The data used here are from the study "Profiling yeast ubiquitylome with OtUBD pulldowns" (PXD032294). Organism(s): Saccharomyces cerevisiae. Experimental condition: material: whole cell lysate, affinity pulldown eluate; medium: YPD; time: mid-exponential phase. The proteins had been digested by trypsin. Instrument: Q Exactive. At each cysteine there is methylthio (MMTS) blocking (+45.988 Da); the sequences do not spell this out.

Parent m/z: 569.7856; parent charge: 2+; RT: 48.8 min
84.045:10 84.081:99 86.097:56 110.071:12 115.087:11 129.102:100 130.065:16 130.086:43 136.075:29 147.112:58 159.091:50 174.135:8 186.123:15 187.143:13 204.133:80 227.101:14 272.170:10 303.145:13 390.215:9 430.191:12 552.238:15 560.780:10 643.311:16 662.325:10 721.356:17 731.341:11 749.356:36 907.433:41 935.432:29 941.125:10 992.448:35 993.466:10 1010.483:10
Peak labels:
y(1) +K	147.11
y(2) +G	204.13
y(3) +W	390.22
b(5)	662.33
b(6) +S	749.36
b(7) +W	935.43
b(8) +G	992.45
y(1)-H2O	129.10
y(1)-NH3	130.09
y(2)-H2O	186.12
b(2)-NH3	303.15
b(6)-H2O	731.34
a(6)	721.36
a(7)	907.43
p-H2O 2+	560.78
internal-VENS	430.19
immonium E-H2O	84.05
immonium K-NH3	84.08
immonium Y	136.08
immonium W	159.09
Proposed sequence: YRVENSWGK, confident, 98%
Modified residues: none; Chemical formula: C51H75N15O15; Calculated monoisotopic mass: 1137.5567 Da; Precursor mass error: -0.1 ppm; Explained intensity: 78%; Backbone bonds with an ion: 4 of 8; Protein: Cysteine proteinase 1, mitochondrial (LAP3, Q01532); Location: 417-425; Protein's organism: Saccharomyces cerevisiae; Measured neutral mass: 1137.557 Da; Order not fixed by the main ion series: Y1-N5